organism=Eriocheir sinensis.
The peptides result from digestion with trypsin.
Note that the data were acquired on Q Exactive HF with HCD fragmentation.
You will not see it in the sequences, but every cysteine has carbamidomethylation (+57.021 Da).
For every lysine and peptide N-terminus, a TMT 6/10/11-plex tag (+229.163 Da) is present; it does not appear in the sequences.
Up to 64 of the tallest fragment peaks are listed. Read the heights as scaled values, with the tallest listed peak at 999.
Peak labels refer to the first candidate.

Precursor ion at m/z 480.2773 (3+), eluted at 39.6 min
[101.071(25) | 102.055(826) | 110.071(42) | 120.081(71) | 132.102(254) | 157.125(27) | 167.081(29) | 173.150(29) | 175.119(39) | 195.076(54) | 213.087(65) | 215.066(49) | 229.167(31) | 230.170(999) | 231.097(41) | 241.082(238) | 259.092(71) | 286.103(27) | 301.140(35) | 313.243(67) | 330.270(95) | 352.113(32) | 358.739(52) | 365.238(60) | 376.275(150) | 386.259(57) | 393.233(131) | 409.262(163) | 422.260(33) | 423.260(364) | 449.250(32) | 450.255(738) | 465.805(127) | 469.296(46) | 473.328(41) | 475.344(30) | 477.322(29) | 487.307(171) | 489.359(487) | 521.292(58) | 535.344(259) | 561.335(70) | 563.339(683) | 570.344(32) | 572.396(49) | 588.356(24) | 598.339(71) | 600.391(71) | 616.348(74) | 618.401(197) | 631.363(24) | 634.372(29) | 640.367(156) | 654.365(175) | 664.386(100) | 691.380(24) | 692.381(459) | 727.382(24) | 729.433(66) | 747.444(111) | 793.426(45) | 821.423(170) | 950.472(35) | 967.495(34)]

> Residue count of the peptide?
8 residues in total.

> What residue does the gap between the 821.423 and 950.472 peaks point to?
They sit 129.049 apart, and that matches glutamate (E) (residue mass 129.043).

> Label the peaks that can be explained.
E immonium 102.055
y1+ 132.102
whole tag 230.170
internal EE-CO 231.097
internal EE-H2O 241.082
internal EE 259.092
a1+ 365.238
b1+ 393.233
a2+ 422.260
b2+ 450.255
internal EK-H2O 469.296
internal EK 487.307
y2+ 489.359
a3+ 535.344
b3+ 563.339
internal EEK-H2O 598.339
y3-H2O+ 600.391
internal EEK 616.348
y3+ 618.401
b7++ 654.365
a4+ 664.386
b4+ 692.381
y4-H2O+ 729.433
y4+ 747.444
a5+ 793.426
b5+ 821.423
b6+ 950.472

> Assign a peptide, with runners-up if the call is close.
YGLEEEKL
Chance of being right: 99%

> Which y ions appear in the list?
y1, y2, y3 and y4.

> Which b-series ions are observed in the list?
b1, b2, b3, b4, b5, b6 and b7.

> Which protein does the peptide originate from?
Translationally-controlled tumor protein homolog (TCTP, I1SV74), residues 161 to 168.

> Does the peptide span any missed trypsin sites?
The sequence shows 1: after K7.